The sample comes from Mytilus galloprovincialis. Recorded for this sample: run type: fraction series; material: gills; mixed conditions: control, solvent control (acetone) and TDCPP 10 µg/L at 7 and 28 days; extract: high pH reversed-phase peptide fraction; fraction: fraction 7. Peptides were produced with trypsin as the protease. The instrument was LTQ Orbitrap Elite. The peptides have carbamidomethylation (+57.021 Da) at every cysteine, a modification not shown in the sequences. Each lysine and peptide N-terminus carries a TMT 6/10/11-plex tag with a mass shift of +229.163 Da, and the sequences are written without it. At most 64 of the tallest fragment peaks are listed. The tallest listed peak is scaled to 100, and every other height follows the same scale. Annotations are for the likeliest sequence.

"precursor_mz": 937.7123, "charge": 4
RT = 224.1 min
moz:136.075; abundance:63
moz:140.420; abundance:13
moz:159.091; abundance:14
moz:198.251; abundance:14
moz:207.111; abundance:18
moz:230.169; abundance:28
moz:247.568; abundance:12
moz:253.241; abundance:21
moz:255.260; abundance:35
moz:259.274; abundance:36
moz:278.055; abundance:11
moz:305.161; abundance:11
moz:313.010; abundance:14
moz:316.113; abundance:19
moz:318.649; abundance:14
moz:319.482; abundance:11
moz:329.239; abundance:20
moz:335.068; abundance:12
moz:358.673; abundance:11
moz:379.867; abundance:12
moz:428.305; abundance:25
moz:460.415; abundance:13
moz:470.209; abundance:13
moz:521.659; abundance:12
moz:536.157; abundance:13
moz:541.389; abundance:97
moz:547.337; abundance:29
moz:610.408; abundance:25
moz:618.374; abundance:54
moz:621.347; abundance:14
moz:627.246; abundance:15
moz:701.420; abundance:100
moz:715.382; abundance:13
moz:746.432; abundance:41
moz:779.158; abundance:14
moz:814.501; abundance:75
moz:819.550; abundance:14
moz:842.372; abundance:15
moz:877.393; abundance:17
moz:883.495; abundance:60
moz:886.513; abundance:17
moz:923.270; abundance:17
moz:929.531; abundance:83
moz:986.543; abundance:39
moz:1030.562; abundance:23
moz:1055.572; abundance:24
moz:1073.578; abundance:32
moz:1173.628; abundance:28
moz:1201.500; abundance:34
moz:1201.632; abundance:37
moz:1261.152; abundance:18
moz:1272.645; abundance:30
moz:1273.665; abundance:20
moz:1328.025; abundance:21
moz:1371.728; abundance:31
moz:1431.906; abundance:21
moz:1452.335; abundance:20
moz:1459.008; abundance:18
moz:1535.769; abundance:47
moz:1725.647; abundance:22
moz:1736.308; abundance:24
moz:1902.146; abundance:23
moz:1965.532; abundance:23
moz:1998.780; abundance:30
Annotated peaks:
547.337,y3 +GNK
618.374,y4 +A
746.432,y5 +Q
883.495,y6 +H
1030.562,y7 +F
1272.645,y9 +QN
1371.728,y10 +V
329.239,b1 +V
428.305,b2 +V
541.389,b3 +I
701.420,b4 +C
814.501,b5 +L
929.531,b6 +D
986.543,b7 +G
1073.578,b8 +S
1201.632,b9 +Q
1055.572,b8-18
316.113,internal AED
136.075,imm(Y)
159.091,imm(W)
230.169,whole tag
Peptide matches:
1) VVICLDGSQYAEDAYNWYVQNFHQAGNK, very strong, 99%
Modified residues: only the fixed ones
Chemical formula: C163[13C]8H249N41[15N]2O50S
Share of listed intensity explained: 53%
Backbone bonds with an ion: 16 of 27
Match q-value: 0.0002
Protein match: UspA domain-containing protein (MGAL_10B072729, A0A8B6GM25)
Measured neutral mass: 3746.820 Da
Residues the ladder does not order: Y10-Y18, Q20-N21, G26-K28